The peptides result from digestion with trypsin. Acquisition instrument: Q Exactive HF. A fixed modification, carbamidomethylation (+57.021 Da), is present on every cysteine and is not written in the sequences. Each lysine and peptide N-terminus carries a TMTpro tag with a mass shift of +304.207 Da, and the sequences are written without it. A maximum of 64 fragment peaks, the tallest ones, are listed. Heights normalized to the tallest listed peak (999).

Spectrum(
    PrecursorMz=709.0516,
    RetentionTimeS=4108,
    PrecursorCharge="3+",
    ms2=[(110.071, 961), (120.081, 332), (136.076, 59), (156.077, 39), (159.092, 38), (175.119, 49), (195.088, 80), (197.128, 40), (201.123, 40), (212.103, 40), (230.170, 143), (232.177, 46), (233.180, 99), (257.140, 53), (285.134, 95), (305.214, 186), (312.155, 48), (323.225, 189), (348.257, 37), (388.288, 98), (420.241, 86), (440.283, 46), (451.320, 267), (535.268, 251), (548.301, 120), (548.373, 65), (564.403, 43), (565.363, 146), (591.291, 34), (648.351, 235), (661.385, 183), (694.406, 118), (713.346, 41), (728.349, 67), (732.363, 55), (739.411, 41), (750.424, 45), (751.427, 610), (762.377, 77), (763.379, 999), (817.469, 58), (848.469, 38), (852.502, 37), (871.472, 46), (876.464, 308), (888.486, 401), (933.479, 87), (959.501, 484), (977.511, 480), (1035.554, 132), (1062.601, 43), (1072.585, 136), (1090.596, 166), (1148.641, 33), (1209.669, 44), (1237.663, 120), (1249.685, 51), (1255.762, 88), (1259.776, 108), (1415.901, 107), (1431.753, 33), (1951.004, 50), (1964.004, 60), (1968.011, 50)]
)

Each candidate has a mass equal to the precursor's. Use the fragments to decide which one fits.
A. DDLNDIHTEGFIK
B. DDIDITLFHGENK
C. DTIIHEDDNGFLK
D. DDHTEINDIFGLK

Candidate B: DDIDITLFHGENK.

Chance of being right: 99%
Identified fragments: {"110.071": "immonium H", "120.081": "immonium F", "195.088": "internal HG", "257.140": "internal FH-CO", "285.134": "internal FH", "305.214": "intact tag", "420.241": "b1", "451.320": "y1", "535.268": "b2", "565.363": "y2", "648.351": "b3", "694.406": "y3", "751.427": "y4", "763.379": "b4", "848.469": "a5", "876.464": "b5", "888.486": "y5", "959.501": "b6-H2O", "977.511": "b6", "1035.554": "y6", "1062.601": "a7", "1072.585": "b7-H2O", "1090.596": "b7", "1148.641": "y7", "1209.669": "a8", "1237.663": "b8", "1249.685": "y8", "1431.753": "b10"}